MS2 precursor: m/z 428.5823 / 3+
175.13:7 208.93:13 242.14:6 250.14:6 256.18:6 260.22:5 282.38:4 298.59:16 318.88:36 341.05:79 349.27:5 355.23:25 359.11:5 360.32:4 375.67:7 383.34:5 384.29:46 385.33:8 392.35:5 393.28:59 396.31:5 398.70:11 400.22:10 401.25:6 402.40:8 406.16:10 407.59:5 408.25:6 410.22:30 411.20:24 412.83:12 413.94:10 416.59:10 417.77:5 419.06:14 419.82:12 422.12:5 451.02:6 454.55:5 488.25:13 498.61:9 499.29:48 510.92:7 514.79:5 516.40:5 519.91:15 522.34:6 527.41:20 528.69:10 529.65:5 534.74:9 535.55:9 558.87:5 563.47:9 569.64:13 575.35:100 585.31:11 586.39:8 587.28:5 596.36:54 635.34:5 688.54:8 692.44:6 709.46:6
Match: RVQDPLSELVK (prob. 0.99)
Modifications: none
Mass error: +0.4 ppm
Intensity explained: 47%
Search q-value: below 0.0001
From protein: S1 RNA binding domain protein (NWMN_1969, A0A0H3KHW5)
Location: 438-448
Measured neutral mass: 1282.725 Da
Labelled peaks: 256.18 (b2), 298.59 (b5^2), 355.23 (b6^2), 384.29 (b3), 385.33 (b3 iso1), 393.28 (y7^2), 398.70 (b7^2), 488.25 (y4), 499.29 (b4), 514.79 (y9^2), 519.91 (b9^2), 569.64 (b10^2), 575.35 (y5), 596.36 (b5), 688.54 (y6), 709.46 (b6)

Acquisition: The origin of the sample is Staphylococcus aureus subsp. aureus str. Newman. Sample conditions: strain: Newman; material: cells; medium: chemically defined medium without methionine; treatment: methionine addition after methionine deprivation; dose: 10 mM methionine; time: 240 min after methionine addition; method: Orbitrap Elite, label-free. The proteins were cleaved with trypsin. Precursors were fragmented using CID. The fragment scans are low resolution (about ±0.5 m/z).